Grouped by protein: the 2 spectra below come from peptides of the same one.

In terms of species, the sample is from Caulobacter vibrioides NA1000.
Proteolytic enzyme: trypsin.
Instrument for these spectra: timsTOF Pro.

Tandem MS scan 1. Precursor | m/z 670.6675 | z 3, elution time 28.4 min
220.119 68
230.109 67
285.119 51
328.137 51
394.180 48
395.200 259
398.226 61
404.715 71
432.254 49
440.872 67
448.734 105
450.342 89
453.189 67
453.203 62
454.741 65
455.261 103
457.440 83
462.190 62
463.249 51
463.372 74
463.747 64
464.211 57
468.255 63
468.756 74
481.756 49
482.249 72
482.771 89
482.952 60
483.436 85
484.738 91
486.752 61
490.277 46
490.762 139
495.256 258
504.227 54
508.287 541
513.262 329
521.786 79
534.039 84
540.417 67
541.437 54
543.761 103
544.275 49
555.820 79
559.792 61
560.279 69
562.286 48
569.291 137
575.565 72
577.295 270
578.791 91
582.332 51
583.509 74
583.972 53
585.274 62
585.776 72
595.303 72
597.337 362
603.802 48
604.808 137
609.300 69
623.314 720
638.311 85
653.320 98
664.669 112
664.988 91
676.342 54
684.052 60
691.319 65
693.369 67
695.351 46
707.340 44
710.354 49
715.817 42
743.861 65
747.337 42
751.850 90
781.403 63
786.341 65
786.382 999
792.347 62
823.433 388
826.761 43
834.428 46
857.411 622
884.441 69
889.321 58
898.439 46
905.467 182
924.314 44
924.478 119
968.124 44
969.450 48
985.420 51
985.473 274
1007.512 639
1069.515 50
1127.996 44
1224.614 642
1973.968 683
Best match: LTRPEPETTQAYDLGYR
Confidence: 99%
Interpreted peaks:
395.200  y3
508.287  y4
623.314  y5
786.382  y6
857.411  y7
985.473  y8
543.761  y9++
707.340  y12++
898.439  y15++
597.337  b5
823.433  b7
924.478  b8
513.262  b9++
577.295  b10++
1224.614  b11
751.850  b13++
490.277  y4-H2O
1069.515  y9-NH3
585.274  y10-H2O++
585.776  y10-NH3++
1007.512  b9-H2O
603.802  b11-H2O++
664.669  parent-H2O+++
664.988  parent-NH3+++
464.211  TQAY internal

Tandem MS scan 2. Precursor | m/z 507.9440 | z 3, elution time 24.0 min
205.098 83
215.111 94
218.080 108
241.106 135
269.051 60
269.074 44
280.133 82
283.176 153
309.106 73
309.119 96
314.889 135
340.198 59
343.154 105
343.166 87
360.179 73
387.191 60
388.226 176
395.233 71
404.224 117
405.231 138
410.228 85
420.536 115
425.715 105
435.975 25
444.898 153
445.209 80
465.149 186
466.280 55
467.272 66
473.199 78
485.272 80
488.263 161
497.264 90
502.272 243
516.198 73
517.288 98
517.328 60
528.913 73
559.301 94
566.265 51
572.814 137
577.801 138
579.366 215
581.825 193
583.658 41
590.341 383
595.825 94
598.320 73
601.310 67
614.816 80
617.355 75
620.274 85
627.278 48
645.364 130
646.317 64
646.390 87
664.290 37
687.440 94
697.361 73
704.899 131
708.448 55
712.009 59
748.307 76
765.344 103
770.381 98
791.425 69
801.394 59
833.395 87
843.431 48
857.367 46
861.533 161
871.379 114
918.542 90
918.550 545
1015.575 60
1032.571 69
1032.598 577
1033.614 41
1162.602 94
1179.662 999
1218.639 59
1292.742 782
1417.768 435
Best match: NDIFNGPGKIYKR
Confidence: 99%
Interpreted peaks:
466.280  y3
579.366  y4
861.533  y7
918.550  y8
1032.598  y9
1179.662  y10
590.341  y10++
1292.742  y11
343.166  b3
1015.575  y9-NH3
581.825  y10-NH3++
473.199  b4-NH3
601.310  b11-H2O++
502.272  parent-NH3+++
283.176  PGK internal
340.198  GPGK internal

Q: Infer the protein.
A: TonB-dependent receptor (CCNA_00210, A0A0H3C4Q2).

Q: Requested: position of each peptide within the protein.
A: NDIFNGPGKIYKR (215-227), LTRPEPETTQAYDLGYR (589-605).

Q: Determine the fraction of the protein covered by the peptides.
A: Coverage = 30/803 residues = 4%.